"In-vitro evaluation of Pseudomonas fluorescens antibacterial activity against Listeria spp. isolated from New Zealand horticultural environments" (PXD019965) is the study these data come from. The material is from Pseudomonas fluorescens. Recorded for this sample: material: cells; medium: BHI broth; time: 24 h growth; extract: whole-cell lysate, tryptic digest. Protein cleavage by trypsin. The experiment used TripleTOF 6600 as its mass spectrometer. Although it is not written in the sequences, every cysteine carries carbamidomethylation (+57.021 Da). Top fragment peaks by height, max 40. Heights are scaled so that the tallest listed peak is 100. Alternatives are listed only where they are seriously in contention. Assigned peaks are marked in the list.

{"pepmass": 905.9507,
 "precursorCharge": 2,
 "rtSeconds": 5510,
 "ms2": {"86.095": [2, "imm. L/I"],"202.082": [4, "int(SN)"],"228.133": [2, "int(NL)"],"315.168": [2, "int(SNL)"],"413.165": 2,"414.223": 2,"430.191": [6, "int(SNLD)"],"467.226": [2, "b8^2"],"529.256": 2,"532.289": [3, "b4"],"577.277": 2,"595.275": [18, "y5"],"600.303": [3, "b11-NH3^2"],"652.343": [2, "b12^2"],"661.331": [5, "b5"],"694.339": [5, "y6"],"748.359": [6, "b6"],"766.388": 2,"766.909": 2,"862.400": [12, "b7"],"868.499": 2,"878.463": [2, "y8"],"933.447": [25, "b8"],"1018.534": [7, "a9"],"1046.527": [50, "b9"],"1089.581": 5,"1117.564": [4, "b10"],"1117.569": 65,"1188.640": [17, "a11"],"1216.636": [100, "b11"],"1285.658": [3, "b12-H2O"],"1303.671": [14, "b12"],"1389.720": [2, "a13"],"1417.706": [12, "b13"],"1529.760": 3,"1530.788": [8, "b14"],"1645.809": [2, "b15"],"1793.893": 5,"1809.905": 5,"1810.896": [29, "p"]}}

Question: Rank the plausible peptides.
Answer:
1) RDFIESNALAVSNLDF (confident)

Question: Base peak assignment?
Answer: What appears at m/z 1216.636 is b11, namely the first 11 residues (RDFIESNALAV), charge 1+.